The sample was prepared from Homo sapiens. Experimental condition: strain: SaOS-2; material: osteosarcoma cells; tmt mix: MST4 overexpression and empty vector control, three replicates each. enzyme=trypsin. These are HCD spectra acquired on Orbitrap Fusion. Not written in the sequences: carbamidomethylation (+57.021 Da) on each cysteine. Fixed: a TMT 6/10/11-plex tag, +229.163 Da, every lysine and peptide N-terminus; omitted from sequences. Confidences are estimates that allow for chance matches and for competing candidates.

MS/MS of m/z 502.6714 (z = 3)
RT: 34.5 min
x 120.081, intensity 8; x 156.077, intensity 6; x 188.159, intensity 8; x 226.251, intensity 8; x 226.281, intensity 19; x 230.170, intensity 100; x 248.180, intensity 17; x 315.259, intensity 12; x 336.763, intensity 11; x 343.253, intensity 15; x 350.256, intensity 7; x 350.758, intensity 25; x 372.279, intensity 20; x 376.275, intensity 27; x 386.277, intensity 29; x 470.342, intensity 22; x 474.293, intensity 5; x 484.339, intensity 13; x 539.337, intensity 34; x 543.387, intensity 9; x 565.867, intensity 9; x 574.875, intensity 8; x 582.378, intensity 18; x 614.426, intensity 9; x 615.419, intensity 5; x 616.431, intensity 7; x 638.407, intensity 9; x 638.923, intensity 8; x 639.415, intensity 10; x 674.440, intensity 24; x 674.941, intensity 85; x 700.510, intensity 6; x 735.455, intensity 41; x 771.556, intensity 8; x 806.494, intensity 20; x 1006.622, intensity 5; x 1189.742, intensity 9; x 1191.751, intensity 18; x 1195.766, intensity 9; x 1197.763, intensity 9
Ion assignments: 376.275 y1, 539.337 y2, 638.407 y3, 735.455 y4, 806.494 y5, 582.378 y6 2+, 343.253 b1, 700.510 b2, 350.758 b2 2+, 386.277 b3 2+, 484.339 b5 2+, 565.867 b6 2+, 315.259 a1, 230.170 intact tag
Sequence: IKAPVYK
Estimated probability: 99%
Modifications: only the fixed ones
Molecular formula: C64[13C]12H127N12[15N]3O15
Precursor mass error: -1.7 ppm
Matched intensity: 50%
Cleavages seen: 6 of 6
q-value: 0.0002
Species: Homo sapiens
Neutral mass: 1504.992 Da
Order taken from the database: none